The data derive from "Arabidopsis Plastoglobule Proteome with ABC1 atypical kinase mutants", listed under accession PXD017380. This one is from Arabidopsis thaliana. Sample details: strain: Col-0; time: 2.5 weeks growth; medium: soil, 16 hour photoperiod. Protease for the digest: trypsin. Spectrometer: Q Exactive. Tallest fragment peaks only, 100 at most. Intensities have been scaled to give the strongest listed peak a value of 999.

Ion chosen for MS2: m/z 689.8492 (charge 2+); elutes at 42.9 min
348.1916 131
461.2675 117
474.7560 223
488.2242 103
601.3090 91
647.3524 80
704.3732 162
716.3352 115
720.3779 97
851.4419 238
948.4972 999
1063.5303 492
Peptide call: MAIDPFGWLSNK
Match confidence: 99%
Modifications: none
Chemical formula: C64H95N15O17S
Theoretical neutral mass: 1377.6751 Da
Explained intensity: 86%
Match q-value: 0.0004
Protein: Probable peroxygenase 3 (PXG3, O22788)
Organism: Arabidopsis thaliana
Precursor neutral mass: 1377.684 Da
Assigned peaks: 348.1916 (y3), 461.2675 (y4), 647.3524 (y5), 704.3732 (y6), 851.4419 (y7), 948.4972 (y8), 474.7560 (y8++), 1063.5303 (y9)